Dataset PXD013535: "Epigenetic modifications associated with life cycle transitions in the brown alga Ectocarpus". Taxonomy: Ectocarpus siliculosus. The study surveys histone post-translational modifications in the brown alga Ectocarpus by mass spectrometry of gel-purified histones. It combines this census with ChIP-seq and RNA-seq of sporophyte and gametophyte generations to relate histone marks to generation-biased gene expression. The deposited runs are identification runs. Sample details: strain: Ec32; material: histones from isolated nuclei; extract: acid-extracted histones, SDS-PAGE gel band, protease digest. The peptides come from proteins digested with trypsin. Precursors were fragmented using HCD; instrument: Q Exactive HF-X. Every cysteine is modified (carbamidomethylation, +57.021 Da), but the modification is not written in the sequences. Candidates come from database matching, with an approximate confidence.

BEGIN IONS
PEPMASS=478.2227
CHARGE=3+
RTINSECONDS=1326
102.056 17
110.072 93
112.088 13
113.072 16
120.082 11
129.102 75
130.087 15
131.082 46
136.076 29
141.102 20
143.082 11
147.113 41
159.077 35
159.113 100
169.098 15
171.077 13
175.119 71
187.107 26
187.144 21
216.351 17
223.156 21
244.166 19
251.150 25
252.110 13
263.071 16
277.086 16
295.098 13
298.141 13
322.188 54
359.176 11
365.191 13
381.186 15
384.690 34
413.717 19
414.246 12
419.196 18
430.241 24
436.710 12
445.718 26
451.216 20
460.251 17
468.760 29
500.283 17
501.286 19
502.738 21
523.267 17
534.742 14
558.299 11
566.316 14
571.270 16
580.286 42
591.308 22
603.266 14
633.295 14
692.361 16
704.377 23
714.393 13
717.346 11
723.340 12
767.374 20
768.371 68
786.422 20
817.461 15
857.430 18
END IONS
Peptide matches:
1) INHFGM[Oxidation]HGYQGR, 99%
Formula: C62H89N21O17S; Theoretical neutral mass: 1431.6466 Da; Precursor error: -0.2 ppm; Bond coverage: 6 of 11; Protein match: Beta-1,6-glucan active enzyme, family GH16 (Esi_0100_0034, D8LC98); Protein positions: 293-304
Assignments: imm H 110.07; imm R-NH3 112.09; imm F 120.08; imm Y 136.08; y1 175.12; y6++ 359.18; b3 365.19; y9-CH4SO++ 502.74; y4 523.27; y9++ 534.74; y10-CH4SO++ 571.27; y5 580.29; y10++ 603.27; y6 717.35